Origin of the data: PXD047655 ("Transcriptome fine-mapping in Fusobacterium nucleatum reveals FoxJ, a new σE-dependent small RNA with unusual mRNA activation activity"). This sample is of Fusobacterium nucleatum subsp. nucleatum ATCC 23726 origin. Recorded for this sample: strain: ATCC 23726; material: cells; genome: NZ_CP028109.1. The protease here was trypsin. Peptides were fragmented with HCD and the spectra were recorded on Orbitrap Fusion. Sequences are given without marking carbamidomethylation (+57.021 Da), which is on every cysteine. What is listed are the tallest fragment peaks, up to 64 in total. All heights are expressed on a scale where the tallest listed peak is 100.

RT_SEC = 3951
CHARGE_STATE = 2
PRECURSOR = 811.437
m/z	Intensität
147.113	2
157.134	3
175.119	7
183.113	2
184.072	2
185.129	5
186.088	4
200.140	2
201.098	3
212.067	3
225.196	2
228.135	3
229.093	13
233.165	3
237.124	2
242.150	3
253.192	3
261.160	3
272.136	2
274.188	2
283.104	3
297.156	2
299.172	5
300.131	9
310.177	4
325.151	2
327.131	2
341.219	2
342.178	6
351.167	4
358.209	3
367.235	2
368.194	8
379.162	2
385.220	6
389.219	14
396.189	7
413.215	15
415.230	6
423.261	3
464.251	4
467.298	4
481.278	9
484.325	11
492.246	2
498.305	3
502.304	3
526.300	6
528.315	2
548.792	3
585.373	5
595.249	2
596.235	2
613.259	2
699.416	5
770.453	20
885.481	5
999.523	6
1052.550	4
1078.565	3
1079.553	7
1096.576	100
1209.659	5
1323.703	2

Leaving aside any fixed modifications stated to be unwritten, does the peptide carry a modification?
None.

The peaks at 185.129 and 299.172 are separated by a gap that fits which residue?
Peak-to-peak difference 114.043; matches asparagine (N), residue mass 114.043.

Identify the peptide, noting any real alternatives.
IANNLPNDANTPLVR
Confidence: firm

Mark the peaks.
157.134  a2
175.119  y1
185.129  b2
186.088  internal-AN
200.140  internal-NL-CO
201.098  internal-NN-CO
228.135  internal-NL
229.093  internal-NN
274.188  y2
299.172  b3
300.131  internal-ANN
327.131  internal-PND
342.178  internal-NNL
385.220  a4
396.189  b4-NH3
413.215  b4
467.298  y4-NH3
484.325  y4
498.305  a5
526.300  b5
548.792  y10^2
585.373  y5
613.259  internal-PNDANT
699.416  y6
770.453  y7
885.481  y8
999.523  y9
1078.565  y10-H2O
1079.553  y10-NH3
1096.576  y10
1209.659  y11
1323.703  y12

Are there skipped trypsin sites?
Zero missed sites.

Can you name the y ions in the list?
y1, y2, y4, y5, y6, y7, y8, y9, y10, y11 and y12.

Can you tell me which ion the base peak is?
That's y10 at m/z 1096.576, in other words the last 10 residues (PNDANTPLVR), charge 1+.

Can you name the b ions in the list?
b2, b3, b4 and b5.